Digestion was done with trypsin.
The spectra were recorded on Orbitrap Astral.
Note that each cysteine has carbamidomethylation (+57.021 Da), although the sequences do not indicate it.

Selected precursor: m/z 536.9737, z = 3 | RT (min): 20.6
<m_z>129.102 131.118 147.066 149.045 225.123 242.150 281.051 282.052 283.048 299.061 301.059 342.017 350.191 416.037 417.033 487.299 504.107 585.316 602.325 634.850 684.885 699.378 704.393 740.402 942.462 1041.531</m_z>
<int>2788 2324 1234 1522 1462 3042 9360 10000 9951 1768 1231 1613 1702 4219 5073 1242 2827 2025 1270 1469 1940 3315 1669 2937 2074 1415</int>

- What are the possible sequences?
  1. LQVVKVENPDLQAR	0.99

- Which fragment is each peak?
  b(2)-NH3 225.123
b(2) 242.150
y(6)²⁺ 350.191
y(4) 487.299
y(10)²⁺ 585.316
y(5) 602.325
y(11)²⁺ 634.850
y(6) 699.378
y(8) 942.462
y(9) 1041.531

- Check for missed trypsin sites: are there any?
  Count: 1. Location: after K5.